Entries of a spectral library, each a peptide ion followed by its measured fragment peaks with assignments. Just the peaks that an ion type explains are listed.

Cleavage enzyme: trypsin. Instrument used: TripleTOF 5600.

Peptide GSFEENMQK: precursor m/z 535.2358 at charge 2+
120.079 100 (imm F); 649.302 95 (y5); 778.326 64 (y6); 274.116 33 (b3-H2O); 520.252 31 (y4); 258.142 22 (y2-NH3);
147.111 18 (y1); 925.411 18 (y7); 275.173 16 (y2); 145.059 16 (b2); 117.064 14 (a2); 760.343 14 (y6-H2O);
373.135 13 (int. EEN); 207.111 12 (int. SF-CO); 406.211 12 (y3); 632.276 11 (y5-NH3); 778.286 10 (b7-NH3); 235.105 10 (int. SF);
129.100 10 (y1-H2O); 355.123 8 (int. EEN-H2O); 130.083 7 (y1-NH3); 631.291 6 (y5-H2O); 503.198 6 (int. ENMQ); 244.088 5 (int. EN);
454.695 5 (y7-NH3²⁺); 421.176 4 (b4); 260.103 4 (int. MQ); 526.721 4 (prec-NH3²⁺)
Conf.: 99%